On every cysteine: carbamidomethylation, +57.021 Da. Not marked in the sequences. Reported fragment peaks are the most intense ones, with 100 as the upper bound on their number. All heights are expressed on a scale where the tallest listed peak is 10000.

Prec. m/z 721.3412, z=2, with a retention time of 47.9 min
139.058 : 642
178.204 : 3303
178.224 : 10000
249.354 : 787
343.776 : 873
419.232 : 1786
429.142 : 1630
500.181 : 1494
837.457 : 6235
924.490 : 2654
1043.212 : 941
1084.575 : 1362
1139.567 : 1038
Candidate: [+42.0106]-MEGSASPPEK[+114.0429]PR
Reliability: 90%
Close rivals: n/a
Modified residues: acetylation on the N-terminus and a diglycine remnant of ubiquitin on K10
Protein match: Proton-coupled folate transporter (SLC46A1, Q96NT5)
Organism: Homo sapiens
Observed mass: 1440.668 Da
Annotated peaks:
y6	837.457
y7	924.490
y6 2+	419.232
b4-H2O	429.142
b5-H2O	500.181
y10	1139.567

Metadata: Organism: Homo sapiens. Sample details: strain: HEK293T; material: cells; genotype: mysterin RZ finger mutant (H4509A) overexpression; extract: K-ε-GG ubiquitin remnant peptide enrichment. Protease for the digest: trypsin. Spectra from Orbitrap Fusion Lumos, fragmentation method HCD.